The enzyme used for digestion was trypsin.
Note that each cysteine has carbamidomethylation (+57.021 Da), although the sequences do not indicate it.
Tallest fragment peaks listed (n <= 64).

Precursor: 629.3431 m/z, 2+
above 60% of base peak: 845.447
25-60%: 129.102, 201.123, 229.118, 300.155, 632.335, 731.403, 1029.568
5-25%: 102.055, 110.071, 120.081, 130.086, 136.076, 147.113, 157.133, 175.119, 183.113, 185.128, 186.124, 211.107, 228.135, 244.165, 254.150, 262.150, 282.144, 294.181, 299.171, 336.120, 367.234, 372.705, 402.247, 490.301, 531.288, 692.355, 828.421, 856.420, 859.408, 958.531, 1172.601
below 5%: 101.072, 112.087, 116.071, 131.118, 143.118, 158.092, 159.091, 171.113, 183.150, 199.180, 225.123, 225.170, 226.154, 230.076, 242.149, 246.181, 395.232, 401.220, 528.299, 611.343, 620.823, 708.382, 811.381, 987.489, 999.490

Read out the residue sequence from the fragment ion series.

Precursor m/z 629.3431, charge 2+, neutral mass 1256.672 Da.

The y ladder begins at 19.018 (water plus a proton) and is read from the C-terminus:
y1 175.119: +156.101 = R
y3 402.247: +227.128 = a mass that would fit A + R, or L/I + N, or Q + V
y4 531.288: +129.041 = E
y5 632.335: +101.047 = T
y6 731.403: +99.068 = V
y7 845.447: +114.044 = N
y8 958.531: +113.084 = L/I
y9 1029.568: +71.037 = A
From the final y ion to the full peptide (MH+): 228.11 = a mass that would fit D + L/I, or E + V, or M + P

Starting from a proton (1.007), the b series reads from the N-terminus:
b2 229.118: +228.111 = a mass that would fit D + L/I, or E + V, or M + P
b3 300.155: +71.037 = A

Result: {228.111}ALNVTE{227.128}R, incomplete where a mass is shown. I and L are not distinguished.

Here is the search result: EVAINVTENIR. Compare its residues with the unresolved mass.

EV weighs 228.111, for the gap of 228.111.
NI weighs 227.127, for the gap of 227.128.
Whole peptide: calculated 1256.672 Da, measured 1256.672.

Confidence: firm
Annotation: 175.12 y1; 402.25 y3; 531.29 y4; 632.34 y5; 731.40 y6; 845.45 y7; 958.53 y8; 1029.57 y9; 229.12 b2; 300.16 b3; 158.09 y1-NH3; 828.42 y7-NH3; 211.11 b2-H2O; 282.14 b3-H2O; 395.23 b4-H2O; 102.06 a1; 201.12 a2; 143.12 int VA-CO; 157.13 int AI-CO; 171.11 int VA; 185.13 int AI; 228.14 int IN; 299.17 int AIN; 112.09 immonium R-NH3